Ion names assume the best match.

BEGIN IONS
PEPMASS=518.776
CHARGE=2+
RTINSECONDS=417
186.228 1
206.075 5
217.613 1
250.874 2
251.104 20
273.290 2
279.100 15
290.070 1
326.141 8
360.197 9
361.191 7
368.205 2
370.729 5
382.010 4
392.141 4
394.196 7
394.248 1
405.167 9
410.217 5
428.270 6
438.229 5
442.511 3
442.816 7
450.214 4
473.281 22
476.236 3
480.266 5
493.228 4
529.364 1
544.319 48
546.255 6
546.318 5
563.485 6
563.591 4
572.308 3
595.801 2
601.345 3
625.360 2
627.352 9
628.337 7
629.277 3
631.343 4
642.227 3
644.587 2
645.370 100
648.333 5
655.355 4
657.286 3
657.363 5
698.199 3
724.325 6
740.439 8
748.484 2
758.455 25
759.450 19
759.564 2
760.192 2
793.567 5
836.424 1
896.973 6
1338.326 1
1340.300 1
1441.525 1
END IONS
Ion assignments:
645.370: y6
544.319: y5
758.455: y7
473.281: y4
251.104: a2
279.100: b2
360.197: y3
627.352: y6-H2O
740.439: y7-H2O
628.337: y6-NH3
546.255: b5-H2O
370.729: y7-H2O^2+
493.228: b4
Matches:
* DYLTAIANR (99%)
Matched intensity: 58%
Bond coverage: 5 of 8
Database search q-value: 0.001
Source protein: Uncharacterized protein (CHGG_08615, Q2GTT9)
Position in protein: 505-513
Organism: Chaetomium globosum
Residues whose order the peaks leave open: D1-Y2, A7-R9

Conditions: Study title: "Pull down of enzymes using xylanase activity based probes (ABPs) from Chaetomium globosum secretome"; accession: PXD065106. The biological material was derived from Chaetomium globosum. Secretome reacted with probe 3-Bio or DMSO, acetone precipitated, captured on streptavidin magnetic beads, washed, trypsin digested on beads, EvoTip, timsTOF HT LC-MS/MS. The proteins had been digested by trypsin. Measurements were performed with timsTOF HT as the instrument.